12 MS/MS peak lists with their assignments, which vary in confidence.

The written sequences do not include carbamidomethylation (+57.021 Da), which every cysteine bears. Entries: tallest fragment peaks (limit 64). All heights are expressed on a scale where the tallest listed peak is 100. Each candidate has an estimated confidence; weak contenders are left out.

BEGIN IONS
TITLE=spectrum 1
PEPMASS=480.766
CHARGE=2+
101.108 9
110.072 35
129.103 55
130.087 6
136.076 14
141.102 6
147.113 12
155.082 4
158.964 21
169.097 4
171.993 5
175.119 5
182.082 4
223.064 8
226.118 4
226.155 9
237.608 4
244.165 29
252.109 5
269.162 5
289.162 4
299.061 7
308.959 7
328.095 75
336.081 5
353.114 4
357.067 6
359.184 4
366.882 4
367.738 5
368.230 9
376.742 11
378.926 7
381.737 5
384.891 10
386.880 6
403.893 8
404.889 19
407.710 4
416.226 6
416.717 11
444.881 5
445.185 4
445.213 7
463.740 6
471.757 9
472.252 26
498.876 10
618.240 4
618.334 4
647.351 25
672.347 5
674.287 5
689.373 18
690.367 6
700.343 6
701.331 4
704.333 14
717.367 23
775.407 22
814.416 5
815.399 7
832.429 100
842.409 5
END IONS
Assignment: no reliable match

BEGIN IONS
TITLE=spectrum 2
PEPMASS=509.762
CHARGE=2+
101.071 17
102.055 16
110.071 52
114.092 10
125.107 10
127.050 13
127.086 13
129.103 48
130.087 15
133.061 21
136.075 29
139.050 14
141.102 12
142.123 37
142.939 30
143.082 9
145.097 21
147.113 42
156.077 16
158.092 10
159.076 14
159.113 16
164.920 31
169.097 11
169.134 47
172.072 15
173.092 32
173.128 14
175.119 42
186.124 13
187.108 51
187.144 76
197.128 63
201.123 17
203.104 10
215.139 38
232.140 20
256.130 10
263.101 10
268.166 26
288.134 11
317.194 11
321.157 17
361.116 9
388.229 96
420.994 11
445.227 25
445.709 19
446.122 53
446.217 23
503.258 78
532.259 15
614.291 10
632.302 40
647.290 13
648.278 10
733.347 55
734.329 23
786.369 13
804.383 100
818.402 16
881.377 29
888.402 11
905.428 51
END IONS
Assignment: unidentified

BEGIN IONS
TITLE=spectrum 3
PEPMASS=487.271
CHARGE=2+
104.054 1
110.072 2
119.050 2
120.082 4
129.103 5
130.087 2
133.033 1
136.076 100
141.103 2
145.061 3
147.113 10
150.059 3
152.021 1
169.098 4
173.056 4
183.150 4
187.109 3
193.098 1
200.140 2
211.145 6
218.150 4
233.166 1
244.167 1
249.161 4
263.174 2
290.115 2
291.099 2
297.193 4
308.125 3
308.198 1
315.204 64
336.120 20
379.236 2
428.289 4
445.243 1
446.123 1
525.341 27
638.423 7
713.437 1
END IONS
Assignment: [Acetyl]-M[Oxidation]AQRLAPK at M+1, 95%
Backbone bonds with an ion: 4 of 7 | Stretches of unproven order: M1-R4
Peak labels:
| m/z | ion |
|---|---|
| 147.11 | y1 +K |
| 244.17 | y2 +P |
| 315.20 | y3 +A |
| 428.29 | y4 +L |
| 129.10 | y1-H2O |
| 130.09 | y1-NH3 |
| 297.19 | y3-H2O |
| 104.05 | imm(M) |

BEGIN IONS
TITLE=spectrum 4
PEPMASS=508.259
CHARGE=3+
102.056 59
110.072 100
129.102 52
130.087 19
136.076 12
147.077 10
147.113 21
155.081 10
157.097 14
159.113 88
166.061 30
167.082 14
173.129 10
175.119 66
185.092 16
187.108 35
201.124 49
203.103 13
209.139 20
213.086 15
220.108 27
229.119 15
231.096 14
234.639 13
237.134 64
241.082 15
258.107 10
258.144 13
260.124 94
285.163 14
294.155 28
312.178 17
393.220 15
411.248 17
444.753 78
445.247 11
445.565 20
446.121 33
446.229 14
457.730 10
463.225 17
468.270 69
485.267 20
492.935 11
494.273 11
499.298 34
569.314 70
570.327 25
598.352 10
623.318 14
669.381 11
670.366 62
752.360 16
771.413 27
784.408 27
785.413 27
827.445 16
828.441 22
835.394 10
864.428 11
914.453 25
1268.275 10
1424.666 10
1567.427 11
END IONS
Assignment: unassigned

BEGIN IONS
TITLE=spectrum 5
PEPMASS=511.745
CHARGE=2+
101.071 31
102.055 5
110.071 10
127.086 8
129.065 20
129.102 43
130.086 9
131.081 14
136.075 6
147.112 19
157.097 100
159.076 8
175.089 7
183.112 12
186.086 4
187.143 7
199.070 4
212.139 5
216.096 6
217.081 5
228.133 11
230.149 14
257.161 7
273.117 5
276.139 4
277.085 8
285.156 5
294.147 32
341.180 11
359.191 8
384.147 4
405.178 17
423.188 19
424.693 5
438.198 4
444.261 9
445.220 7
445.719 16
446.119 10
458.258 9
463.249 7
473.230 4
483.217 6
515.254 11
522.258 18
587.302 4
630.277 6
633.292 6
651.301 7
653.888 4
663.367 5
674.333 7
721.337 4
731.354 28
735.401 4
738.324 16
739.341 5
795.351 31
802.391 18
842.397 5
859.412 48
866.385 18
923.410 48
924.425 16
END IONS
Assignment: PEICVEM[Oxidation]K at M+1, 99%
Backbone bonds with an ion: 4 of 7 | Stretches of unproven order: P1-C4
Peak labels:
| m/z | ion |
|---|---|
| 147.11 | y1 +K |
| 294.15 | y2 +M[Oxidation] |
| 423.19 | y3 +E |
| 522.26 | y4 +V |
| 129.10 | y1-H2O |
| 130.09 | y1-NH3 |
| 230.15 | y2-CH4SO |
| 276.14 | y2-H2O |
| 359.19 | y3-CH4SO |
| 405.18 | y3-H2O |
| 458.26 | y4-CH4SO |
| 102.06 | imm(E) |

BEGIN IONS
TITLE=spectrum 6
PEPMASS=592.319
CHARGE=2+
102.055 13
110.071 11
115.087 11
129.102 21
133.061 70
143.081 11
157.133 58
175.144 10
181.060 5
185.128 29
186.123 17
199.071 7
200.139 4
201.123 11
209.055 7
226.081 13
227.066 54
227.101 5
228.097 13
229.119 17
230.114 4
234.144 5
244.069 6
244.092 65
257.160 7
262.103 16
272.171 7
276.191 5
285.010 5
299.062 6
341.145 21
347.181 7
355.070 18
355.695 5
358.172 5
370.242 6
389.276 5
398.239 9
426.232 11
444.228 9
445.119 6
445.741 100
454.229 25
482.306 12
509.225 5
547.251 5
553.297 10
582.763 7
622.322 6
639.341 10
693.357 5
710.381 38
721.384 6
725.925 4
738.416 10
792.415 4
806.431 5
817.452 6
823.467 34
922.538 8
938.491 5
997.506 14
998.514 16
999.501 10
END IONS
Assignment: no reliable match

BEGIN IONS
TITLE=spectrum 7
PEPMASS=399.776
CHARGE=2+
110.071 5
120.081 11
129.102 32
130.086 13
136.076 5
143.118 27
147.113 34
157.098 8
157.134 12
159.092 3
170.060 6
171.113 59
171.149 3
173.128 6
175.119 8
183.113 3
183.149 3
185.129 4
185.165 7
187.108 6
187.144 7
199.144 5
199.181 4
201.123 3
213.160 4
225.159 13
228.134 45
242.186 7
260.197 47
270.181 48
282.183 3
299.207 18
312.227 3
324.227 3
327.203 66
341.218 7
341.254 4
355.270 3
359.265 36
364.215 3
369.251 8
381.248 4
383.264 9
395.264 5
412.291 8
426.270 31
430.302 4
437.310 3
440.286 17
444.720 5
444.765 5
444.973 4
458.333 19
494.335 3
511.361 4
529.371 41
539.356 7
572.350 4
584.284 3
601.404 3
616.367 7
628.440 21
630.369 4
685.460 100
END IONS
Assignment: K[Acetyl]VVGLIK, 98%
Backbone bonds with an ion: 6 of 6 | Stretches of unproven order: none
Peak labels:
| m/z | ion |
|---|---|
| 147.11 | y1 +K |
| 260.20 | y2 +I |
| 430.30 | y4 +GL |
| 529.37 | y5 +V |
| 628.44 | y6 +V |
| 270.18 | b2 +K[Acetyl]V |
| 369.25 | b3 +V |
| 426.27 | b4 +G |
| 539.36 | b5 +L |
| 129.10 | y1-H2O |
| 130.09 | y1-NH3 |
| 355.27 | y3-H2O |
| 412.29 | y4-H2O |
| 143.12 | a1 |
| 242.19 | a2 |
| 341.25 | a3 |
| 511.36 | a5 |
| 383.26 | internal VGLI |

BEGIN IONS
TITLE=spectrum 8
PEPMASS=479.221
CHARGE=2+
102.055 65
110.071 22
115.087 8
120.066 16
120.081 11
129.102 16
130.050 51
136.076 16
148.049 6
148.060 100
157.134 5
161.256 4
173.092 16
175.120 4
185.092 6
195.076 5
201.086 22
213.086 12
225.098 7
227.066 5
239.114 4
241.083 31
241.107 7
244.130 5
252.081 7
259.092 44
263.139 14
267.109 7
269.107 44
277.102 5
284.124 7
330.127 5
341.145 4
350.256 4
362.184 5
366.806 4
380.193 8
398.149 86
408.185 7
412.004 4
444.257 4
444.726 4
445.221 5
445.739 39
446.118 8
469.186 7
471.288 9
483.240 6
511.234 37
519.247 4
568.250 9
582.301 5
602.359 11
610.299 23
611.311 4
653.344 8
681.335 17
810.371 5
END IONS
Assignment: MVLSIM[Oxidation]M[Oxidation]T, 60%; or M[Oxidation]VLSIMM[Oxidation]T, 20%; or M[Oxidation]VLSIM[Oxidation]MT, 5%
Peak labels for the leading candidate:
| m/z | ion |
|---|---|
| 120.07 | y1 +T |
| 267.11 | y2 +M[Oxidation] |
| 102.06 | y1-H2O |

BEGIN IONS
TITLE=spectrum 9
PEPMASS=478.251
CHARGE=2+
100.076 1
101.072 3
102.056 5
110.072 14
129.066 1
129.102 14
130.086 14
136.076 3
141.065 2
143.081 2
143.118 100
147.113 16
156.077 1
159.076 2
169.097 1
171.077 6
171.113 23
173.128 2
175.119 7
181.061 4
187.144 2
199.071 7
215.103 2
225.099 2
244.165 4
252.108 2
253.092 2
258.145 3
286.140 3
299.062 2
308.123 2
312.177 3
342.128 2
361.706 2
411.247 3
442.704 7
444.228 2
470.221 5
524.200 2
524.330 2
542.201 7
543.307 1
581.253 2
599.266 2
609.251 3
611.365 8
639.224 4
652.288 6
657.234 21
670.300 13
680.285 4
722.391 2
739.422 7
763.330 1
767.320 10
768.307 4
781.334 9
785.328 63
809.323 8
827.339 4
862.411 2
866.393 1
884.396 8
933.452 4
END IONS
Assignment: K[Acetyl]KY[Phospho]VAPK, 85%
Backbone bonds with an ion: 2 of 6 | Stretches of unproven order: K1-A5
Peak labels:
| m/z | ion |
|---|---|
| 147.11 | y1 +K |
| 244.17 | y2 +P |
| 129.10 | y1-H2O |
| 130.09 | y1-NH3 |
| 143.12 | a1 |
| 136.08 | imm(Y) |

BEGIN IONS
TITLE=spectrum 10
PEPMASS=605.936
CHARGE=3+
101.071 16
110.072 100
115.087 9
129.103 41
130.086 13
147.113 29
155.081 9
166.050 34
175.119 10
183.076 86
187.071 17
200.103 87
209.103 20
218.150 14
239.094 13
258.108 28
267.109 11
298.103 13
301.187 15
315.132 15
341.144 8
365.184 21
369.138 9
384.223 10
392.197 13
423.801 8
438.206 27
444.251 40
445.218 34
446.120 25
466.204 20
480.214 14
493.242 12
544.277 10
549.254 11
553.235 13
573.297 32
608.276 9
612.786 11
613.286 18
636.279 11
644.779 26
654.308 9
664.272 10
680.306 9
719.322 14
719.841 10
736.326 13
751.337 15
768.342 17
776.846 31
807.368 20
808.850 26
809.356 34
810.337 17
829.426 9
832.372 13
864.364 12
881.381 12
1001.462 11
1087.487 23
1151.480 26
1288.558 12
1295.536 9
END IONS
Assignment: none found

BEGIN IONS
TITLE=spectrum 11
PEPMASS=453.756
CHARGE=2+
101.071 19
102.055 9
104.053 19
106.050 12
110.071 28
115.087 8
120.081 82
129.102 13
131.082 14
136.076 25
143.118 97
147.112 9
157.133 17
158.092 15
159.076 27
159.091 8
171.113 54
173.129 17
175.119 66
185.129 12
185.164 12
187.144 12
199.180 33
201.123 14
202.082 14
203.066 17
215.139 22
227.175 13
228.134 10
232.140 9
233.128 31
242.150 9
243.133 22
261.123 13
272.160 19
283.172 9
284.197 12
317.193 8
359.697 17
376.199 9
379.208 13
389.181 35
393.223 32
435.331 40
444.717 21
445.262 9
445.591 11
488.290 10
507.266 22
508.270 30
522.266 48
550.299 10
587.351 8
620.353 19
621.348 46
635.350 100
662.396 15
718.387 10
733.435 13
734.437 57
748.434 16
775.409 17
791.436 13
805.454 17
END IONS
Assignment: unassigned

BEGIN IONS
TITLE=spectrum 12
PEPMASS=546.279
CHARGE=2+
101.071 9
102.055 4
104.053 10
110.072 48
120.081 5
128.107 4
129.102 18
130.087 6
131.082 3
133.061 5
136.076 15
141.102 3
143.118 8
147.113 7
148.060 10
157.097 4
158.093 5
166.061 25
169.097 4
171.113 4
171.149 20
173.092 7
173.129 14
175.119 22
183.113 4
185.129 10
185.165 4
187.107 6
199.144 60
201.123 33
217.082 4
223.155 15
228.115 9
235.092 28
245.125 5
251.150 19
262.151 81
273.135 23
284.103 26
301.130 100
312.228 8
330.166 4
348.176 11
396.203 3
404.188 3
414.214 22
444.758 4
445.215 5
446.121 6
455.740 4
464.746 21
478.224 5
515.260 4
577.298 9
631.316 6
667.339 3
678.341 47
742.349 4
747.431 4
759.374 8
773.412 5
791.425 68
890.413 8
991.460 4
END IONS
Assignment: not identified

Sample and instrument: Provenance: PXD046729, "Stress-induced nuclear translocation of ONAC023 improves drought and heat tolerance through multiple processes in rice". The analysed material came from Oryza sativa. The study asks how the rice NAC transcription factor ONAC023 is moved into the nucleus under drought and heat stress. Anti-FLAG immunoprecipitation followed by mass spectrometry was done on seedlings of a line overexpressing FLAG-tagged ONAC023 and on wild-type seedlings, after drought or heat stress, in two repeats, to find interacting proteins. Seedlings crosslinked with EGS and formaldehyde, proteins extracted and immunoprecipitated with anti-FLAG magnetic beads, eluted, briefly run on SDS-PAGE, in-gel trypsin digestion; LC-MS/MS on Orbitrap Velos Pro. MS instrument: LTQ Orbitrap Velos.